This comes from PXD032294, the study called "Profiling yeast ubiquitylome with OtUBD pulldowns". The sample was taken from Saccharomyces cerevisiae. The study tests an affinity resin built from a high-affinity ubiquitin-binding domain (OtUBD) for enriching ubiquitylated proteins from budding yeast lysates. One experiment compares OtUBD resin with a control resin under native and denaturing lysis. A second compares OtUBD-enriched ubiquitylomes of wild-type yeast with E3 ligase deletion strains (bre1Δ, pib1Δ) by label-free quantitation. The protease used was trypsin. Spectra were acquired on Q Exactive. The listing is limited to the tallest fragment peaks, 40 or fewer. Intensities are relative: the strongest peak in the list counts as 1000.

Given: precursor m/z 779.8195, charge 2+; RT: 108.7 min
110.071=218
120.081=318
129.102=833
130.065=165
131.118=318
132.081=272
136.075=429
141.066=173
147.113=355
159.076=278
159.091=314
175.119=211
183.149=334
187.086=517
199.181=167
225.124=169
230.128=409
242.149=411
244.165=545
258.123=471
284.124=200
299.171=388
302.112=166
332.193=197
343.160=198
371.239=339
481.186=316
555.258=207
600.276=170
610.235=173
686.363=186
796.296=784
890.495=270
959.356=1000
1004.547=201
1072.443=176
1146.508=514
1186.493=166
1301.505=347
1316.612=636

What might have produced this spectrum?
AWDNLYGEEC(+45.99)GQK
Match confidence: almost certain

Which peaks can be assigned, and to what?
y1-H2O 129.102
Y immonium 136.075
y1 147.113
W immonium 159.091
a2 230.128
b2 258.123
y3 332.193
DNL internal 343.160
y4 481.186
b5 600.276
y5 610.235
y7 796.296
y8 959.356
y9 1072.443
y10 1186.493
y11 1301.505

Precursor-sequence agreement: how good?
The theoretical m/z is 779.8187, which gives an error of +1.0 ppm.

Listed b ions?
b2 and b5.

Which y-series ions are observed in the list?
y1, y3, y4, y5, y7, y8, y9, y10 and y11.